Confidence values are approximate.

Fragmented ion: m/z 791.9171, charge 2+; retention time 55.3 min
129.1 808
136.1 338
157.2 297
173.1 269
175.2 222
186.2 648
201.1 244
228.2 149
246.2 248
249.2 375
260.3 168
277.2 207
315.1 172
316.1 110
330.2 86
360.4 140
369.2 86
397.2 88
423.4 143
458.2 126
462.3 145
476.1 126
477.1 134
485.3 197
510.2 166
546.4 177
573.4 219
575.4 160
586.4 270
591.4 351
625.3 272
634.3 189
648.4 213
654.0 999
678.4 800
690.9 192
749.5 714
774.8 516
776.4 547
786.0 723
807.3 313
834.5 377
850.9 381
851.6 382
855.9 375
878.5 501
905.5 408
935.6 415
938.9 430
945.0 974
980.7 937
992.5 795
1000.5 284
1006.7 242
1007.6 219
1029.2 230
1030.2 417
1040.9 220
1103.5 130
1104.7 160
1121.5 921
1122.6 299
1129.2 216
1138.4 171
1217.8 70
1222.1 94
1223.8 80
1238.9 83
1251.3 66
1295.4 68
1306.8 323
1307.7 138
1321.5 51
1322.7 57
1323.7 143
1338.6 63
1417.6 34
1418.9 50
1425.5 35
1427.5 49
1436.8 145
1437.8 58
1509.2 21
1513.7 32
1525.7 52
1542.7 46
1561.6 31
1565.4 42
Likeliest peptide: YLGKEGWAPASYLK (very strong)
Formula: C76H111N17O20
Mass error: +0.3 ppm
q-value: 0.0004
From protein: SH3 and PX domain-containing protein 2A (SH3PXD2A, Q5TCZ1)
Residues: 308-321
Observed mass: 1581.820 Da
Annotated peaks:
| m/z | ion |
|---|---|
| 129.1 | y1-H2O |
| 249.2 | a2 |
| 260.3 | y2 |
| 277.2 | b2 |
| 423.4 | y3 |
| 462.3 | b4 |
| 510.2 | y4 |
| 573.4 | b5-H2O |
| 591.4 | b5 |
| 625.3 | y11++ |
| 648.4 | b6 |
| 654.0 | y12++ |
| 678.4 | y6 |
| 749.5 | y7 |
| 834.5 | b7 |
| 905.5 | b8 |
| 935.6 | y8 |
| 992.5 | y9 |
| 1104.7 | y10-NH3 |
| 1121.5 | y10 |
| 1122.6 | y10 13C |
| 1306.8 | y12 |
| 1307.7 | y12 13C |
| 1323.7 | b12 |
| 1418.9 | b13-H2O |
| 1436.8 | b13 |
| 1437.8 | b13 13C |

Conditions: Sample origin: Homo sapiens. Recorded for this sample: strain: MDA-MB-231; material: cell lysate; treatment: plated on fibrillar type I collagen; time: 90 min on collagen; extract: anti-GFP immunoprecipitation (GFP-Trap), on-bead digest. Enzyme: trypsin. Note that the data were acquired on Orbitrap Fusion with HCD fragmentation. Fragment tolerance: 0.5 m/z.